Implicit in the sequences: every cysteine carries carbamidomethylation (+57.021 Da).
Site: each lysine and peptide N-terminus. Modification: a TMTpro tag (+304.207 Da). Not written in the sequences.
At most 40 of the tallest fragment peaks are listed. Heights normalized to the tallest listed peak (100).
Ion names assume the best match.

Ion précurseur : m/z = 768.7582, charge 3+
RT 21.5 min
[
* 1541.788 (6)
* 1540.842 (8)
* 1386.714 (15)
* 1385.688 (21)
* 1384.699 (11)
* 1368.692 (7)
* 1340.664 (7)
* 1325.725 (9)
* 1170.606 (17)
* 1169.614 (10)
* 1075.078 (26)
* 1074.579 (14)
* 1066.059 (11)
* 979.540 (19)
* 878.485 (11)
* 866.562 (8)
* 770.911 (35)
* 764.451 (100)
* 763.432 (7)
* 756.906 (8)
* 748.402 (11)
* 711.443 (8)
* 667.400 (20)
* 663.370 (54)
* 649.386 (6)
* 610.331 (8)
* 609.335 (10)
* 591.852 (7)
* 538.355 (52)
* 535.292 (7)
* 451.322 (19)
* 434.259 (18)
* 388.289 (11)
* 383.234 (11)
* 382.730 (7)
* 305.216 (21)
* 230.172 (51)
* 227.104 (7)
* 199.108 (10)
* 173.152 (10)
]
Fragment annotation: 199.108 int. PE-CO; 227.104 int. PE; 305.216 intact tag; 382.730 y4++; 434.259 b1+; 451.322 y1+; 538.355 y2+; 649.386 y3-H2O+; 663.370 b6++; 667.400 y3+; 764.451 y4+; 770.911 b8++; 866.562 b2+; 979.540 y6+; 1325.725 b6+
Peptide: EKQSEDTNPESK
P(correct): 0.99
Other candidates: -
Modified residues: only the fixed ones | Calculated mass: 2303.2427 Da | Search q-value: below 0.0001 | Protein's organism: Mus musculus | Measured neutral mass: 2303.253 Da | Residues the ladder does not order: Q3-D6, T7-N8

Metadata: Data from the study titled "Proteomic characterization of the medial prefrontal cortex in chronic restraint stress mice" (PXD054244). Organism(s): Mus musculus. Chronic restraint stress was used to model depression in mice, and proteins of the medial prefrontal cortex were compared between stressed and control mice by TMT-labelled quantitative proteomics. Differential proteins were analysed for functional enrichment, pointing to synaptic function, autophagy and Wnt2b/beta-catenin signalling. Recorded for this sample: material: medial prefrontal cortex. Proteolysis: trypsin. Which instrument? Orbitrap Fusion Lumos.